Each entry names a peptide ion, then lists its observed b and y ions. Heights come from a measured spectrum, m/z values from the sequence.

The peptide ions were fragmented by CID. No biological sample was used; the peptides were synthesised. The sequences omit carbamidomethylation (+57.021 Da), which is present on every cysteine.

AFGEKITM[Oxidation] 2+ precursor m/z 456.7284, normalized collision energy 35
166.053 8 y1
219.113 45 b2
267.101 8 y2
276.134 4 b3
347.676 2 y6++
374.205 2 b7++
380.185 2 y3
405.177 8 b4
421.210 13 y7++
508.280 9 y4
533.272 2 b5
637.323 5 y5
646.356 8 b6
694.344 100 y6
747.404 12 b7

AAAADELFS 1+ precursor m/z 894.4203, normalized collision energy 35
400.183 3 b5
495.245 5 y4
529.225 7 b6
642.309 58 b7
681.309 2 y6
752.346 5 y7
789.378 100 b8

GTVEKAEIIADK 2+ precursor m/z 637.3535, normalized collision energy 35
258.145 9 b3
262.140 27 y2
293.663 4 b6++
333.177 38 y3
387.187 18 b4
444.263 13 y8++
446.261 31 y4
471.269 4 b9++
508.785 18 y9++
515.282 9 b5
558.319 44 y10++
559.345 42 y5
564.301 4 b11++
586.320 18 b6
608.843 9 y11++
688.388 27 y6
715.362 22 b7
759.425 100 y7
828.446 29 b8
887.520 60 y8
941.530 31 b9
1012.567 22 b10
1016.562 31 y9
1115.631 7 y10
1127.594 27 b11

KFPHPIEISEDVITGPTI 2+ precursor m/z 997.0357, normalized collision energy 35
330.202 17 y3
387.224 12 y4
488.271 36 y5
510.282 18 b4
601.356 15 y6
647.327 3 b11++
696.862 8 b12++
700.424 7 y7
720.419 8 b6
753.404 13 b13++
803.927 41 b14++
810.928 3 y15++
815.451 4 y8
832.438 18 b15++
849.462 13 b7
859.454 18 y16++
880.965 16 b16++
931.488 73 b17++
932.988 19 y17++
944.494 4 y9
962.546 26 b8
1031.526 9 y10
1049.578 4 b9
1144.610 5 y11
1178.620 8 b10
1273.652 3 y12
1293.647 19 b11
1392.716 32 b12
1483.789 11 y14
1505.800 100 b13
1606.848 33 b14
1620.848 1 y15
1663.869 28 b15
1717.901 3 y16

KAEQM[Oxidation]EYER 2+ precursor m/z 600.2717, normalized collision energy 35
329.182 20 b3
467.225 40 y3
500.706 40 y7++
536.224 10 y8++
733.319 20 b6
743.303 20 y5
871.361 40 y6
1000.404 70 y7
1025.424 30 b8
1071.441 100 y8

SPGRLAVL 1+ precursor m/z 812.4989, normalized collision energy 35
242.114 2 b3
398.215 21 b4
511.299 10 b5
571.393 21 y5
582.336 29 b6
628.414 55 y6
681.404 100 b7
725.467 12 y7